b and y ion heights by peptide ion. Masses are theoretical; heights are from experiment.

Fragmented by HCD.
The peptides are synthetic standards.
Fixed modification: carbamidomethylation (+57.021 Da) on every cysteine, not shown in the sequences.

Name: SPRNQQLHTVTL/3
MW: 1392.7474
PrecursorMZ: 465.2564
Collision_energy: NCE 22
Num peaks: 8
132.102 34 y1
233.150 15 y2
481.252 5 b8(2+)
531.776 13 b9(2+)
581.310 47 b10(2+)
631.834 100 b11(2+)
683.409 2 y6
824.437 2 b7

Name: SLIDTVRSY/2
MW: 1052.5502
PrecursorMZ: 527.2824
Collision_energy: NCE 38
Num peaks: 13
182.081 37 y1
201.123 44 b2
269.113 3 y2
314.207 1 b3
425.214 9 y3
427.224 3 y7(2+)
524.283 11 y4
625.330 67 y5
740.357 100 y6
785.452 1 b7
853.441 68 y7
872.484 13 b8
966.525 1 y8

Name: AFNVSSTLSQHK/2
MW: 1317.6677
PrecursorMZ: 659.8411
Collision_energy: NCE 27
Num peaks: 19
147.113 6 y1
219.113 15 b2
284.172 5 y2
333.156 48 b3
412.230 3 y3
432.224 16 b4
444.233 3 y8(2+)
493.767 6 y9(2+)
499.262 14 y4
519.256 6 b5
550.788 34 y10(2+)
612.346 7 y5
624.323 9 y11(2+)
713.394 9 y6
800.426 25 y7
887.458 100 y8
986.527 23 y9
1100.569 20 y10
1172.569 3 b11

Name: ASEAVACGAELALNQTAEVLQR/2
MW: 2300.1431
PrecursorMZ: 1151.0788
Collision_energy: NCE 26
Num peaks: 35
159.076 3 b2
175.119 16 y1
288.119 13 b3
303.178 22 y2
359.156 38 b4
416.262 51 y3
458.225 25 b5
515.330 27 y4
529.262 18 b6
644.373 23 y5
689.292 13 b7
715.410 22 y6
746.314 10 b8
816.457 30 y7
817.351 20 b9
886.952 5 y16(2+)
922.470 12 y17(2+)
944.516 27 y8
946.393 28 b10
972.004 4 y18(2+)
1058.559 84 y9
1059.478 29 b11
1130.515 23 b12
1171.643 74 y10
1242.680 100 y11
1355.764 50 y12
1357.642 4 b14
1484.807 41 y13
1555.844 14 y14
1586.748 2 b16
1612.865 47 y15
1772.896 35 y16
1786.828 3 b18
1843.933 37 y17
1885.896 2 b19

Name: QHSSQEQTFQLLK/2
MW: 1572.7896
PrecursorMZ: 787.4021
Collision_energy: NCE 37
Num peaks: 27
147.113 100 y1
260.197 60 y2
266.125 46 b2
349.149 4 b6(2+)
353.157 11 b3
373.281 35 y3
413.178 4 b7(2+)
440.189 15 b4
463.702 6 b8(2+)
501.340 23 y4
537.236 5 b9(2+)
568.247 5 b5
601.265 10 b10(2+)
648.408 21 y5
697.290 14 b6
723.373 3 y12(2+)
749.456 15 y6
825.349 9 b7
877.514 7 y7
926.396 8 b8
1006.557 10 y8
1073.465 15 b9
1134.615 3 y9
1201.523 4 b10
1221.647 7 y10
1308.679 17 y11
1314.607 3 b11